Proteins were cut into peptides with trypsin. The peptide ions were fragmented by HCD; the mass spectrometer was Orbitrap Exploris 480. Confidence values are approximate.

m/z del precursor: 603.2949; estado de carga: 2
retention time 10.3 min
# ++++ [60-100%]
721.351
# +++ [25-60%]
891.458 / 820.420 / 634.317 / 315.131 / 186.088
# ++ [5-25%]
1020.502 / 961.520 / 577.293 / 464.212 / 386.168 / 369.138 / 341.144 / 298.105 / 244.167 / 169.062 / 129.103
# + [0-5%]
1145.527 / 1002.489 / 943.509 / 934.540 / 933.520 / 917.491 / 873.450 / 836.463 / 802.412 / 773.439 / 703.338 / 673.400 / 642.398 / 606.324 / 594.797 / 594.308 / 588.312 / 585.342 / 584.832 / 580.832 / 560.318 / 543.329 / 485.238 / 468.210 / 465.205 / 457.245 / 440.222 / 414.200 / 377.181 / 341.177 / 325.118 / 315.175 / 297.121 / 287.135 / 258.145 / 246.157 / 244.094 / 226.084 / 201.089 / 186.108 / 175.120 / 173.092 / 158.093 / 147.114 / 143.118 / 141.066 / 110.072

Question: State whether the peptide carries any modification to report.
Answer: None to report.

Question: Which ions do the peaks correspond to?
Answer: 377.181 = y3 +SRD, 464.212 = y4 +S, 577.293 = y5 +L, 634.317 = y6 +G, 721.351 = y7 +S, 820.420 = y8 +V, 891.458 = y9 +A, 1020.502 = y10 +E, 186.088 = b2 +AN, 315.131 = b3 +E, 386.168 = b4 +A, 485.238 = b5 +V, 703.338 = y7-H2O, 802.412 = y8-H2O, 873.450 = y9-H2O, 1002.489 = y10-H2O, 169.062 = b2-NH3, 297.121 = b3-H2O, 298.105 = b3-NH3, 369.138 = b4-NH3, 468.210 = b5-NH3, 158.093 = a2, 287.135 = a3, 457.245 = a5, 173.092 = internal EA-CO, 201.089 = internal EA, 226.084 = internal NE-H2O, 244.094 = internal NE, 258.145 = internal AVS, 414.200 = internal NEAV

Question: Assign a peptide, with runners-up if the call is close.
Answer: ANEAVSGLSSRD
Confidence in the match: 0.99

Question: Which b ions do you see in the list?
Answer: b2, b3, b4 and b5.

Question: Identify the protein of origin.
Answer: PspA/IM30 family (DEACI_2451, A0A8S0WGD1), residues 166 to 177.

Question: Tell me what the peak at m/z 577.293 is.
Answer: m/z 577.293 is assigned as y5, that is, the last 5 residues (LSSRD), charge 1+.